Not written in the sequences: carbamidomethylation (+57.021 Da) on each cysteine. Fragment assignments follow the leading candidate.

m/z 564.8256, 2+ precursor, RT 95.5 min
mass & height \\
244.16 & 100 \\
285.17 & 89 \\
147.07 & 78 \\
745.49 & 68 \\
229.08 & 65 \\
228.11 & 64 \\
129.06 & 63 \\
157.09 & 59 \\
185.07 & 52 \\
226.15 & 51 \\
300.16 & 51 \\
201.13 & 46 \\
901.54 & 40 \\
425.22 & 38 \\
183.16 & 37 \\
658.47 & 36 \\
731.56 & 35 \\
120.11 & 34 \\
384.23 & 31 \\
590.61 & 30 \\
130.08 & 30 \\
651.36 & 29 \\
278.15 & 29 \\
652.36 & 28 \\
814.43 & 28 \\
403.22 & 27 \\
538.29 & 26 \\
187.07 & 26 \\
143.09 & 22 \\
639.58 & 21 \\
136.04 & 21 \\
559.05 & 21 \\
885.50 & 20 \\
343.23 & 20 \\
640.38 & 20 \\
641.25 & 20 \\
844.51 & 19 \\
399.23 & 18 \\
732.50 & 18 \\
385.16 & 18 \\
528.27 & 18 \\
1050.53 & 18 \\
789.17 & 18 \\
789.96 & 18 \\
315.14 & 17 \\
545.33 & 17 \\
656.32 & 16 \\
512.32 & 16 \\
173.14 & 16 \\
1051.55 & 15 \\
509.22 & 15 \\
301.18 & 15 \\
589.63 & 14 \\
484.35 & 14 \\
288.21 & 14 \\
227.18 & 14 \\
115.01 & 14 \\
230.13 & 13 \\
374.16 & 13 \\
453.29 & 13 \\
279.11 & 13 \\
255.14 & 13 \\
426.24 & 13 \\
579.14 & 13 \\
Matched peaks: 147.07 is y1; 244.16 is y2; 343.23 is y3; 545.33 is y5; 658.47 is y6; 745.49 is y7; 844.51 is y8; 901.54 is y9; 115.01 is b1; 228.11 is b2; 285.17 is b3; 384.23 is b4; 885.50 is b9; 129.06 is y1-H2O; 226.15 is y2-H2O; 528.27 is y5-NH3; 453.29 is b5-H2O
Call: [+43.0058]-ALGVSLMAVPK
Posterior probability: 0.90
Modified residues: carbamylation on the N-terminus
Elemental formula: C50H89N13O14S
Calculated mass: 1127.6373 Da
Precursor error: -0.5 ppm
Bond coverage: 9 of 10
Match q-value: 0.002
Measured neutral mass: 1127.637 Da
Order not fixed by the main ion series: M7-A8

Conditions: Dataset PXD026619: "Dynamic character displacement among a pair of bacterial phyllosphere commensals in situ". The study covers Rhizobium sp. Leaf68 and Sphingomonas sp. Leaf257. Digestion protease: trypsin. The spectra come from Orbitrap Fusion, and fragmentation was by HCD. Fragments were measured at unit resolution, so match them within 0.5 m/z.